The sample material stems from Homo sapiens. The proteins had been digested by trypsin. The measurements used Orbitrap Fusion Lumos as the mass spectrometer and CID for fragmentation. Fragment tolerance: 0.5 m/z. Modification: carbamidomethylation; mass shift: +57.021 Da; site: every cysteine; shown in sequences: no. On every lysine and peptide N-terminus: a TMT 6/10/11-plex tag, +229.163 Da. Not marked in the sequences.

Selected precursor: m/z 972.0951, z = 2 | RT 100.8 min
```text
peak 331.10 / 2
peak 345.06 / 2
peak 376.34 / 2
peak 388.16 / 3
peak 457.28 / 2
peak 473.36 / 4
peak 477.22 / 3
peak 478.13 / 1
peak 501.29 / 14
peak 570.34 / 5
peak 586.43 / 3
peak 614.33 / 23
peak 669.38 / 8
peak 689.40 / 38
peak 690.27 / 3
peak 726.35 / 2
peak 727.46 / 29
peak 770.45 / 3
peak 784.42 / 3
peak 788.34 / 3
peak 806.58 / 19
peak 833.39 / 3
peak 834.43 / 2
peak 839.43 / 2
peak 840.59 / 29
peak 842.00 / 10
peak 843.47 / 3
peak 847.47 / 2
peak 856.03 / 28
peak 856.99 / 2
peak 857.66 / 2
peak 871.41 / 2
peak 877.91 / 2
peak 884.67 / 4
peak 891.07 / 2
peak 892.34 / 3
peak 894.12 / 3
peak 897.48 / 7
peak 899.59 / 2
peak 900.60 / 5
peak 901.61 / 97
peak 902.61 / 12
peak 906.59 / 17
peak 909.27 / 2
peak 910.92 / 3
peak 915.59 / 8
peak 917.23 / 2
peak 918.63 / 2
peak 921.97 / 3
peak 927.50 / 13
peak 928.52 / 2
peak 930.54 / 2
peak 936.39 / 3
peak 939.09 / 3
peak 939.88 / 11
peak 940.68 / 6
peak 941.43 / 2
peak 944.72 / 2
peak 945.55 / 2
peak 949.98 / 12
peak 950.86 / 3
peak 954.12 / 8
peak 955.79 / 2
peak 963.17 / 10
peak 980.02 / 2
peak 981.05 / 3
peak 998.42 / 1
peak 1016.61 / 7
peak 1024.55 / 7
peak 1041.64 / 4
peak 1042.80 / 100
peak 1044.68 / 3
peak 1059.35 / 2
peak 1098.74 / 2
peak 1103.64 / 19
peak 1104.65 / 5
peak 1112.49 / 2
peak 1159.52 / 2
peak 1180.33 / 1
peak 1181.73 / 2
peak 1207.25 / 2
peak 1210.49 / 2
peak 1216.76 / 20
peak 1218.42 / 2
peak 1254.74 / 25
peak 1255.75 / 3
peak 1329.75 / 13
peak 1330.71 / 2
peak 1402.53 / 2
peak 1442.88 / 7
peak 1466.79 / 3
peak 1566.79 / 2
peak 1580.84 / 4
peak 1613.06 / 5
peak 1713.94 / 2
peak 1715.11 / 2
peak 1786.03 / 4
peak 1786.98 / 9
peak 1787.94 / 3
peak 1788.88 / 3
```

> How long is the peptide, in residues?
The peptide is 14 residues long.

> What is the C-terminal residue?
Residue: leucine or isoleucine (L/I).

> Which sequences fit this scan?
TGLLLLSDPDKVTI - 99%

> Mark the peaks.
b2 (388.16); a3 (473.36); b3 (501.29); a4 (586.43); b4 (614.33); y4 (689.40); y4 13C (690.27); b5 (727.46); b11++ (806.58); b6 (840.59); b12++ (856.03); y6-NH3 (884.67); a7 (899.59); y6 (901.61); y6 13C (902.61); b13++ (906.59); b7 (927.50); b7 13C (928.52); precursor-H2O++ (963.17); y7 (1016.61); b8-H2O (1024.55); b8 (1042.80); y8 (1103.64); y8 13C (1104.65); y9 (1216.76); b10 (1254.74); b10 13C (1255.75); y10 (1329.75); y10 13C (1330.71); y11 (1442.88); y13 (1613.06)

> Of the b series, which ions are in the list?
b2, b3, b4, b5, b6, b7, b8, b10, b11, b12 and b13.

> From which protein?
Inter-alpha-trypsin inhibitor heavy chain H4 (ITIH4, Q14624), residues 832 to 845.

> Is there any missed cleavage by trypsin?
The missed-cleavage count is 1, with no cut after K11.

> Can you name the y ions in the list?
y4, y6, y7, y8, y9, y10, y11 and y13.